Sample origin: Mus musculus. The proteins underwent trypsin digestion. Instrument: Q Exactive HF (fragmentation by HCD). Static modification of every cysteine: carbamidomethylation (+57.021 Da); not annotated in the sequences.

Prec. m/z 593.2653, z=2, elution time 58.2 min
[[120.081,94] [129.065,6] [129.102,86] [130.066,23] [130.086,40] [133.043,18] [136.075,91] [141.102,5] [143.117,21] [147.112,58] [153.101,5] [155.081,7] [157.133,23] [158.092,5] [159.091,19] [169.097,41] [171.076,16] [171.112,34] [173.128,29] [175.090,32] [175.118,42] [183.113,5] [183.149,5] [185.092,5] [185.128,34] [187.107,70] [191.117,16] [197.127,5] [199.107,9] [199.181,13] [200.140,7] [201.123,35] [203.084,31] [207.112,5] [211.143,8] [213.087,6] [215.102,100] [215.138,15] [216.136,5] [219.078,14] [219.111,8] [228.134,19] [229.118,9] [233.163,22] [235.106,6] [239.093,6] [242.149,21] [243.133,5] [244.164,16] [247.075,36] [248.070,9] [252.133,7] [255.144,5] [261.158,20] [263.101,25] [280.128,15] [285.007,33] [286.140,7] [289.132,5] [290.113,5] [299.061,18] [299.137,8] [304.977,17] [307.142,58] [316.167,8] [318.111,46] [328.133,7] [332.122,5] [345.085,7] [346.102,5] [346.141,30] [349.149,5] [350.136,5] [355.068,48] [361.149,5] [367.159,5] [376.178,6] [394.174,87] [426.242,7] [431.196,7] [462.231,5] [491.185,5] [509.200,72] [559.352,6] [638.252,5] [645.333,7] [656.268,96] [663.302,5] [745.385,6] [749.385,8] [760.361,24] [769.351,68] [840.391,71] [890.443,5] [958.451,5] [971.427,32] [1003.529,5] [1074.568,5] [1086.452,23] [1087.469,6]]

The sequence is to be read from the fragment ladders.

The precursor, m/z 593.2653 with charge state 2+, has neutral mass 1184.516 Da.

The y series goes from the C-terminus, and its starting value is water plus a proton (19.018):
y1 147.112: +128.094 = K
y2 307.142: +160.030 = C(+57.02)
y3 394.174: +87.032 = S
y4 509.200: +115.026 = D
y5 656.268: +147.068 = F
y6 769.351: +113.083 = L/I
y7 840.391: +71.040 = A
y8 971.427: +131.036 = M
y9 1086.452: +115.025 = D
Whole peptide (MH+) minus the last y ion: 99.07 = V

Reading from the N-terminal end, the b series starts at a proton (1.007):
b2 215.102: +214.095 = a gap consistent with D + V
b3 346.141: +131.039 = M

VDMALFDSCK matches; calculated mass 1184.521 Da. Telling L from I takes more than these masses.

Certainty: very high, 99%
Matched peaks: {"Imm-F": 120.08, "y1-H2O": 129.10, "y1-NH3": 130.09, "Imm-C(cam)": 133.04, "y1": 147.11, "int AL-CO": 157.13, "int MA-CO": 175.09, "int AL": 185.13, "a2": 187.11, "int MA": 203.08, "b2": 215.10, "int DM-CO": 219.08, "int LF-CO": 233.16, "int FD-CO": 235.11, "int DM": 247.08, "int SC": 248.07, "int LF": 261.16, "int FD": 263.10, "y2-H2O": 289.13, "y2-NH3": 290.11, "y2": 307.14, "int MAL": 316.17, "int DMA": 318.11, "b3-H2O": 328.13, "int FDS-H2O": 332.12, "b3": 346.14, "int FDS": 350.14, "y6-H2O²⁺": 376.18, "y3": 394.17, "int DMAL": 431.20, "y4-H2O": 491.19, "y4": 509.20, "y5-H2O": 638.25, "y5": 656.27, "y6": 769.35, "y7": 840.39, "y8": 971.43, "y9": 1086.45}